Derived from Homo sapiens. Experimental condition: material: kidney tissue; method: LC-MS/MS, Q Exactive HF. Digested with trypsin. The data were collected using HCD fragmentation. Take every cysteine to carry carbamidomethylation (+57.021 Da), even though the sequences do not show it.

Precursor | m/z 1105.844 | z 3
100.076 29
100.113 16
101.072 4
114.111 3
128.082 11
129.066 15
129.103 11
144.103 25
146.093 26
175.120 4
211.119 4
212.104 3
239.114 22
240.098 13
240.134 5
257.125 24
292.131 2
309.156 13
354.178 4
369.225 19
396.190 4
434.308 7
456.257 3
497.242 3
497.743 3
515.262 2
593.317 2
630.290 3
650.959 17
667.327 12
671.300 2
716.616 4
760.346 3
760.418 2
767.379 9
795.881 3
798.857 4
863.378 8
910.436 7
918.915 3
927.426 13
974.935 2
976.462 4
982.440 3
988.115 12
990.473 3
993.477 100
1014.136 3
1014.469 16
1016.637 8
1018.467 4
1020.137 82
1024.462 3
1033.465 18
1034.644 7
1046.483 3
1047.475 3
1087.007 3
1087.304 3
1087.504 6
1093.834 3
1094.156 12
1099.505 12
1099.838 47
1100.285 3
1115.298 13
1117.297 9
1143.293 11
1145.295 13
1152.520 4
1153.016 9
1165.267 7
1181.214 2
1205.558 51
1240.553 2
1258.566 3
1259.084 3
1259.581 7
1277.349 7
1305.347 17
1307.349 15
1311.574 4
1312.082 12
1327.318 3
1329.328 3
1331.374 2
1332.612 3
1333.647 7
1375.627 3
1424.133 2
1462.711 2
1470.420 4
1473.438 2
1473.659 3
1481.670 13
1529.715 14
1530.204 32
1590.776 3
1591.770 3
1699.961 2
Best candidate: QQPPNSFSQQHSETQGAEKPDPESSHSPPR via the M+1 peak
Probability: 90%
Calculated mass: 3313.4984 Da | Share of listed intensity explained: 57% | From protein: Ubiquinone biosynthesis protein COQ9, mitochondrial (COQ9, O75208) | Organism: Homo sapiens | Stretches of unproven order: P4-N5, S6-F7, S8-Q9, S12-E13, G16-A17, P20-D21, P22-E23
Assignments:
y1 175.120
y3 369.225
y4 456.257
y5 593.317
y7 767.379
y9 993.477
y9^2+ 497.242
y11 1205.558
y12 1333.647
y12^2+ 667.327
y13 1462.711
y15^2+ 795.881
y17^2+ 910.436
y19^2+ 1018.467
y20^2+ 1087.007
y23^2+ 1258.566
y25^2+ 1375.627
y28^2+ 1529.715
y28^3+ 1020.137
b2 257.125
b3 354.178
b9 1014.469
b14^2+ 798.857
b27^2+ 1473.659
y26-17^2+ 1424.133
b2-18 239.114
b2-17 240.098
b18-18^2+ 982.440
b19-18^2+ 1046.483
b21-18^2+ 1152.520
b21-17^2+ 1153.016
a1 101.072
precursor-18^3+ 1099.505
precursor-17^3+ 1099.838
internal-GA 129.066
internal-PN 212.104
internal-PPN 309.156
internal-PPNS 396.190
internal-PPNSFS 630.290
y9^2+ isotope 497.743
y20^2+ isotope 1087.504
y28^2+ isotope 1530.204